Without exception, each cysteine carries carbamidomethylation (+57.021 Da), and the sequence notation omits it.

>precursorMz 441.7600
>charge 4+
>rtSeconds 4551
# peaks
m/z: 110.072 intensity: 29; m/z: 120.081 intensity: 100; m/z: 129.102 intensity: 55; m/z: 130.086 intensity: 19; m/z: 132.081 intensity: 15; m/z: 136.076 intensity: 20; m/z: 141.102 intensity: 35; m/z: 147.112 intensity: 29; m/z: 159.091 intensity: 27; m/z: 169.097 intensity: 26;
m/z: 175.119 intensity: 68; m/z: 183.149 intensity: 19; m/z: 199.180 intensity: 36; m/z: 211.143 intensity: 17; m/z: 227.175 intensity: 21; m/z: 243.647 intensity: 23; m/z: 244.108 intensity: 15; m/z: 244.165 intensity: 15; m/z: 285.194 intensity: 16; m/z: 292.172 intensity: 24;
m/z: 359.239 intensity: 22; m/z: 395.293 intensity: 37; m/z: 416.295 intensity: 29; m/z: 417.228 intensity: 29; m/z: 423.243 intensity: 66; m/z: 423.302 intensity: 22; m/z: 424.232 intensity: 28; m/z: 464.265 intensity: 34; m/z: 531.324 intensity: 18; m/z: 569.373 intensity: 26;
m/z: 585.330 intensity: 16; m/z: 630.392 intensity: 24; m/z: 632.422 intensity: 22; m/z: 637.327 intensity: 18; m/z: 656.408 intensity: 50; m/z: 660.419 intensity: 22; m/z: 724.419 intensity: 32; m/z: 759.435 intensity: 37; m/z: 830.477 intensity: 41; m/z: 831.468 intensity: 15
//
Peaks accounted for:
y1 175.119
y3 416.295
b3 417.228
y8++ 464.265
y4 531.324
y5 630.392
b6-CH4SO 660.419
b6 724.419
y6 759.435
y7 830.477
Ranked matches:
* LRM[Oxidation]PPLIPAEVDKIR	99%
PTMs: oxidation on M3; Elemental formula: C79H138N22O21S; Precursor mass error: -1.1 ppm; Backbone bonds with an ion: 9 of 14; From protein: Microtubule-actin cross-linking factor 1, isoforms 6/7 (MACF1, O94854); Position in protein: 2041-2055; Measured neutral mass: 1763.011 Da; Order not fixed by the main ion series: L1-M3, P4-L6, K13-I14

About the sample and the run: Species: Homo sapiens. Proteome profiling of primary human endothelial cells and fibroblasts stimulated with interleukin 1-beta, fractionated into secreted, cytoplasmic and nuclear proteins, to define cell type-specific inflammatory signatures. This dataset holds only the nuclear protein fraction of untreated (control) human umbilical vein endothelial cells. Cell fractionation into secreted, cytoplasmic and nuclear proteins; bottom-up digestion; data-dependent LC-MS/MS on a Q Exactive Orbitrap; MaxQuant identification and label-free quantification. Experimental condition: strain: primary human umbilical vein endothelial cells (HUVEC); material: cells; extract: nuclear protein fraction; treatment: untreated control; method: Q Exactive, data-dependent label-free. Enzyme: trypsin. Fragmentation technique: HCD.